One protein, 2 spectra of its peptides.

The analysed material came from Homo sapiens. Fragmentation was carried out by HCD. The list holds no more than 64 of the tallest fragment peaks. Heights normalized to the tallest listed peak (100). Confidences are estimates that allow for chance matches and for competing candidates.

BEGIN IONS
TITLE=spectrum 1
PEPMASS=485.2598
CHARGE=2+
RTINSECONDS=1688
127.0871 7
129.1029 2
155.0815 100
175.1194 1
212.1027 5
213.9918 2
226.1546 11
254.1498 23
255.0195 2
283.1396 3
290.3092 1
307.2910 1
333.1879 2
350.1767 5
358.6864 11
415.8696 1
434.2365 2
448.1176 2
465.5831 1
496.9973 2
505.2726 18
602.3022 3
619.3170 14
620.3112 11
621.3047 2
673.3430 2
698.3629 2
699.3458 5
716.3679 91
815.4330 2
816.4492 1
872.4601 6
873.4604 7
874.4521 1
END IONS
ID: PGVPNATTGR (99%)
Peak assignments: 175.1194 (y1), 333.1879 (y3), 434.2365 (y4), 505.2726 (y5), 619.3170 (y6), 716.3679 (y7), 358.6864 (y7^2), 815.4330 (y8), 872.4601 (y9), 155.0815 (b2), 254.1498 (b3), 698.3629 (y7-H2O), 699.3458 (y7-NH3), 350.1767 (y7-NH3^2), 620.3112 (b7-NH3), 127.0871 (a2), 226.1546 (a3), 212.1027 (int(PN)), 283.1396 (int(PNA))

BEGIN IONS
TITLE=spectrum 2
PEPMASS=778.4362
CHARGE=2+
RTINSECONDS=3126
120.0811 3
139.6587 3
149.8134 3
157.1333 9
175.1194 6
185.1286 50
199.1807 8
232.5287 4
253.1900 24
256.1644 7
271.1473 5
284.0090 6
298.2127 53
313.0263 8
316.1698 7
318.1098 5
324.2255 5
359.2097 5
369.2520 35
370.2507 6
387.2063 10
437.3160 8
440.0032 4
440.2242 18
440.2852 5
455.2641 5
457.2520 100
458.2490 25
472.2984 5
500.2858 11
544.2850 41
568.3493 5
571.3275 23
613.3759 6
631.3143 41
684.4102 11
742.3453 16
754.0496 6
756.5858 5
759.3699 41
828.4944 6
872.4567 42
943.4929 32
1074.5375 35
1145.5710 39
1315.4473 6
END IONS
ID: IALIAMAIQSSPGQR (99%)
Peak assignments: 175.1194 (y1), 457.2520 (y4), 544.2850 (y5), 631.3143 (y6), 759.3699 (y7), 872.4567 (y8), 943.4929 (y9), 1074.5375 (y10), 1145.5710 (y11), 185.1286 (b2), 298.2127 (b3), 613.3759 (b6), 684.4102 (b7), 440.2242 (y4-NH3), 742.3453 (y7-NH3), 157.1333 (a2), 316.1698 (int(IAM)), 369.2520 (int(ALIA)), 387.2063 (int(IAMA))

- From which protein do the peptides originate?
  Forkhead box protein S1 (FOXS1, O43638).

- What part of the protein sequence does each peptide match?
  IALIAMAIQSSPGQR (24-38), PGVPNATTGR (141-150).

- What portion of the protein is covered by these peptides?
  25 of 330 residues (8%).